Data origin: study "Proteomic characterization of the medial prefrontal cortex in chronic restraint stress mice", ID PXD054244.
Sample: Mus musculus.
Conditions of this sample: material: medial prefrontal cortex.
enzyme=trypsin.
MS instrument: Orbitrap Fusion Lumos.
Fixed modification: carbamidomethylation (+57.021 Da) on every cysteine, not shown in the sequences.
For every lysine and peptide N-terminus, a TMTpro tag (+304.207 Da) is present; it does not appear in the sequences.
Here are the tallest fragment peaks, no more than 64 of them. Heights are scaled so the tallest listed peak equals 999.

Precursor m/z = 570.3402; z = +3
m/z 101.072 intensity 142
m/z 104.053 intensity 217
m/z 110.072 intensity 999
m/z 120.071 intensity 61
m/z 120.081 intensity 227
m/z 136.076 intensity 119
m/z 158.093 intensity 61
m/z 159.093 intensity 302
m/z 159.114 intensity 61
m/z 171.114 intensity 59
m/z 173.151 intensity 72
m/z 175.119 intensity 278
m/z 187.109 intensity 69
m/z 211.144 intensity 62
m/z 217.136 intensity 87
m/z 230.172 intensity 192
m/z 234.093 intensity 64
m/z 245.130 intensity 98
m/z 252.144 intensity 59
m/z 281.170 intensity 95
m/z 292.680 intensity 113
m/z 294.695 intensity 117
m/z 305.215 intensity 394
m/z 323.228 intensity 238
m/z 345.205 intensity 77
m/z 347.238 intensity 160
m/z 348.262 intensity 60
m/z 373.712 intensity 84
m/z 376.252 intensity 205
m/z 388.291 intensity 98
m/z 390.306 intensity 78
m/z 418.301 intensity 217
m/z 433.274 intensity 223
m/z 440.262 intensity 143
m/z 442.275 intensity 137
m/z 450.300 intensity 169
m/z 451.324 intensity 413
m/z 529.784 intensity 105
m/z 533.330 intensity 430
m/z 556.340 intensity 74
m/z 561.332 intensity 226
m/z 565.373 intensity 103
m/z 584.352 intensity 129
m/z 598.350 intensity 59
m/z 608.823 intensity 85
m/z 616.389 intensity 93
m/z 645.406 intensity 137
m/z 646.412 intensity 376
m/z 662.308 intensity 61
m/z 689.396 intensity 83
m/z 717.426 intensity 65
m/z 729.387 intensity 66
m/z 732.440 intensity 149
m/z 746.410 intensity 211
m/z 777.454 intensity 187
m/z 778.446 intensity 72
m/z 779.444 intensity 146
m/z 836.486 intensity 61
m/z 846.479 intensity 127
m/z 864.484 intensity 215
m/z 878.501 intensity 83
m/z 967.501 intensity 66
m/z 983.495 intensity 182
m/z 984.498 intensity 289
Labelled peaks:
m/z 104.053: M immonium
m/z 110.072: H immonium
m/z 294.695: y2 2+
m/z 305.215: tag ion
m/z 390.306: a1
m/z 418.301: b1
m/z 451.324: y1
m/z 533.330: b2
m/z 645.406: y3
m/z 646.412: b3
m/z 732.440: y4
m/z 777.454: b4
m/z 846.479: b5-H2O
m/z 864.484: b5
Best candidate: IDLMSISGHK
Probability correct: 99%
Other possibilities: -
Mods: only the fixed ones; Calculated monoisotopic mass: 1707.9839 Da; Mass error: +8.7 ppm; Backbone bonds with an ion: 9 of 9; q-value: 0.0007; Protein: Cysteine desulfurase (Nfs1, Q9Z1J3); Location: 251-260; Organism: Mus musculus; Precursor neutral mass: 1707.999 Da; Residues whose order the peaks leave open: none